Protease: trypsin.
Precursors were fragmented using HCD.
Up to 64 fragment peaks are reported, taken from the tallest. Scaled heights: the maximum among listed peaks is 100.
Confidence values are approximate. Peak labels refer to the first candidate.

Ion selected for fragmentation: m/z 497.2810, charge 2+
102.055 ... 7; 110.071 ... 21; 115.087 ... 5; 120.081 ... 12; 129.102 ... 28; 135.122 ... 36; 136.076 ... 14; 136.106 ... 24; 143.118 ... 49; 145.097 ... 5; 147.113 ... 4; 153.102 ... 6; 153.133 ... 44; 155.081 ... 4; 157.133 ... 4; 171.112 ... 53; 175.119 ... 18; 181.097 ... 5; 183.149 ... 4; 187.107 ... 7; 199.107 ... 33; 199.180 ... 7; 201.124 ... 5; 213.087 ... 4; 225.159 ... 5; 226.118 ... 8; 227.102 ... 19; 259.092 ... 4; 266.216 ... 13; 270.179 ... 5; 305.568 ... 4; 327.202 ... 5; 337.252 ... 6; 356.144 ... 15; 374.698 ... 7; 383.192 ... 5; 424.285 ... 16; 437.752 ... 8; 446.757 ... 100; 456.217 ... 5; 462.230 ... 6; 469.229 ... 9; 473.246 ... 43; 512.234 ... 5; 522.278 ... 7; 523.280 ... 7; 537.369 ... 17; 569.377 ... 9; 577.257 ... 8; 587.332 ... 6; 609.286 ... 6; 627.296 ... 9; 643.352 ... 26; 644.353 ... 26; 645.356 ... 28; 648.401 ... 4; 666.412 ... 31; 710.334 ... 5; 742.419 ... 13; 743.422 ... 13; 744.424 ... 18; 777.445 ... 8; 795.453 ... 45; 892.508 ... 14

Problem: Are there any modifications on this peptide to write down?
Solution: Yes, specifically a heavy SILAC label on K9.

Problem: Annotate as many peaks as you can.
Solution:
- 153.133: y1
- 266.216: y2
- 337.252: y3
- 424.285: y4
- 537.369: y5
- 666.412: y6
- 795.453: y7
- 892.508: y8
- 446.757: y8^2+
- 199.107: b2
- 135.122: y1-H2O
- 136.106: y1-NH3
- 648.401: y6-H2O
- 777.445: y7-H2O
- 437.752: y8-H2O^2+
- 181.097: b2-H2O
- 710.334: b7-H2O
- 171.112: a2
- 201.124: int LS
- 227.102: int PE
- 259.092: int EE
- 356.144: int PEE
- 469.229: int PEEL
- 627.296: int PEELSA
- 102.055: imm. E

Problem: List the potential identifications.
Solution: TPEELSAIK[Label:13C(6)]
Conf.: 99%
Alternatives: n/a

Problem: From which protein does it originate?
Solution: Annexin A5 (Anxa5, P48036), residues 116 to 124.

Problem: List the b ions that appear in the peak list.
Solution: b2.

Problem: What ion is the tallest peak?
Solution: Peak at m/z 446.757, assigned y8^2+: the last 8 residues (PEELSAIK), charge 2+.

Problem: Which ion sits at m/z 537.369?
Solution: The ion at m/z 537.369 is y5, corresponding to the last 5 residues (LSAIK), charge 1+.